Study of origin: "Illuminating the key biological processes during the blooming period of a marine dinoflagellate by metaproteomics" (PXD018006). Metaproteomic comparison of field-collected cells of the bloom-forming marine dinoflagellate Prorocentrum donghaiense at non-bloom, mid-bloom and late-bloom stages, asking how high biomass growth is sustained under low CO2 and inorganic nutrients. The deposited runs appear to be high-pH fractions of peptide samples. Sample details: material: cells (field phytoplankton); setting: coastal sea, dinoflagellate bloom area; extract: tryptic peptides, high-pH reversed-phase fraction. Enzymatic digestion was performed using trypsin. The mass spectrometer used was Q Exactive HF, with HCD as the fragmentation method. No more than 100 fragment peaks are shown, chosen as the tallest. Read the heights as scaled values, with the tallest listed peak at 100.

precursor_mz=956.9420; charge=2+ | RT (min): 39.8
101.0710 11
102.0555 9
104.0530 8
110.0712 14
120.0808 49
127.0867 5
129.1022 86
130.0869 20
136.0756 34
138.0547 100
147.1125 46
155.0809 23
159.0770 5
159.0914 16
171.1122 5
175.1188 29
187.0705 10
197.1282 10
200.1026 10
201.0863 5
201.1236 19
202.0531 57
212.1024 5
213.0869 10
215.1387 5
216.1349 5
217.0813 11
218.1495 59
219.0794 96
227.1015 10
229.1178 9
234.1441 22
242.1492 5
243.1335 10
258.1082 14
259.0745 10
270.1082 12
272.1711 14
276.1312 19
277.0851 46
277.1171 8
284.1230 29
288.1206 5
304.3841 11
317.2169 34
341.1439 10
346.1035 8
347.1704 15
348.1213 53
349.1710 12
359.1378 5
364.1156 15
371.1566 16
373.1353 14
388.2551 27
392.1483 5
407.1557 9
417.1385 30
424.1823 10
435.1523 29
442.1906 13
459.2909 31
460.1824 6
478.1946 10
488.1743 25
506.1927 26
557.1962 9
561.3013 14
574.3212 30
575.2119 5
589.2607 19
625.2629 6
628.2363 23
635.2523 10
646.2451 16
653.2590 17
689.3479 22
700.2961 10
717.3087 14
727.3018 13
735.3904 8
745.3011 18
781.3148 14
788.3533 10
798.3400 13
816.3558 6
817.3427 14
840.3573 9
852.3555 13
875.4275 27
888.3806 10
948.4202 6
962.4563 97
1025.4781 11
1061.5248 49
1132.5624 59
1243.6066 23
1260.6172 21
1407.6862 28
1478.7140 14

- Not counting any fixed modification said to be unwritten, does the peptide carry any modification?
  Yes. Reportable: oxidation on M2.

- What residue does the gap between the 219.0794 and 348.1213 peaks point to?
  Observed difference: 129.0419. Matching residue: glutamate (E). Residue mass: 129.0426.

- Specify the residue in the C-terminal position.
  K, that is, lysine.

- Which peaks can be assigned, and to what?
  147.1125	y1 +K
218.1495	y2 +A
317.2169	y3 +V
388.2551	y4 +A
459.2909	y5 +A
574.3212	y6 +D
689.3479	y7 +D
875.4275	y8 +W
962.4563	y9 +S
1061.5248	y10 +V
1132.5624	y11 +A
1260.6172	y12 +Q
1407.6862	y13 +F
1478.7140	y14 +A
219.0794	b2 +AM(ox)
348.1213	b3 +E
435.1523	b4 +S
506.1927	b5 +A
653.2590	b6 +F
781.3148	b7 +Q
852.3555	b8 +A
129.1022	y1-H2O
130.0869	y1-NH3
201.1236	y2-NH3
1243.6066	y12-NH3
155.0809	b2-CH4SO
284.1230	b3-CH4SO
371.1566	b4-CH4SO
417.1385	b4-H2O
442.1906	b5-CH4SO
488.1743	b5-H2O
589.2607	b6-CH4SO
635.2523	b6-H2O
788.3533	b8-CH4SO
407.1557	a4
478.1946	a5
625.2629	a6
948.4202	precursor-NH3^2+
159.0770	int. SA
171.1122	int. AV
187.0705	int. DA
200.1026	int. QA
217.0813	int. ES
242.1492	int. AAV
258.1082	int. DAA
259.0745	int. M(ox)E-H2O
270.1082	int. ESA-H2O
276.1312	int. FQ
277.0851	int. M(ox)E
288.1206	int. ESA
346.1035	int. M(ox)ES-H2O
347.1704	int. AFQ
364.1156	int. M(ox)ES
373.1353	int. DDAA
101.0710	imm. Q
102.0555	imm. E
104.0530	imm. M
120.0808	imm. F
159.0914	imm. W

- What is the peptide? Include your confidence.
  {"AM(ox)ESAFQAVSWDDAAVAK": "99%"}

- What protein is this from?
  ATPTG10-like domain-containing protein (PCOR1329_LOCUS69107, A0ABN9WNQ5, Prorocentrum cordatum), residues 37 to 54.

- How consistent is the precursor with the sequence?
  Calculated m/z: 956.9409; error: +1.1 ppm.

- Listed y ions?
  y1, y2, y3, y4, y5, y6, y7, y8, y9, y10, y11, y12, y13 and y14.

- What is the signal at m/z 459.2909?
  m/z 459.2909, ion y5, the last 5 residues (AAVAK), charge 1+.